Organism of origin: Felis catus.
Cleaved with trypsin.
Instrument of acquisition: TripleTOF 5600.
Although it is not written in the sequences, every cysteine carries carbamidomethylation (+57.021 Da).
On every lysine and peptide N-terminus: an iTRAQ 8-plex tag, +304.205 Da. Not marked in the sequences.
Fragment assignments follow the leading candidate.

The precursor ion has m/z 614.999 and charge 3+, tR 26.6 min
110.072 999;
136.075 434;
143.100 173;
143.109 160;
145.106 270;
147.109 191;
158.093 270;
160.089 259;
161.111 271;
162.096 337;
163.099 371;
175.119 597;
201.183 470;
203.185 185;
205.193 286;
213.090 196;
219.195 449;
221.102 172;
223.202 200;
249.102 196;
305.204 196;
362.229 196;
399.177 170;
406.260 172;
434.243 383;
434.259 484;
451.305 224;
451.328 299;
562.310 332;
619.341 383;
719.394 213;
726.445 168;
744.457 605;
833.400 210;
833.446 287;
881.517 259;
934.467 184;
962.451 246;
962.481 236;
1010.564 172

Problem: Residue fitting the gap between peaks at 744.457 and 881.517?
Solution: They sit 137.060 apart, and that matches histidine (H) (residue mass 137.059).

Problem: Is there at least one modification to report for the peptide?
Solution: No, none.

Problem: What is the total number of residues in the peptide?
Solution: It has 13 residues.

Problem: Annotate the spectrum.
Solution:
- imm(H), 110.07
- y1-NH3, 158.09
- y1, 175.12
- a1, 406.26
- b1, 434.26
- b2, 562.31
- b3, 619.34
- y6-H2O, 726.45
- y6, 744.46
- b5, 833.45
- y7, 881.52
- b6, 962.48
- y8, 1010.56

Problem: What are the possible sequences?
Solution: EQGVDEHETLLLR
Confidence: 99%

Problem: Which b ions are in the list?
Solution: b1, b2, b3, b5 and b6.

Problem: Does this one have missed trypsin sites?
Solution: No missed cleavages.

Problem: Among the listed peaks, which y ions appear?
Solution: y1, y6, y7 and y8.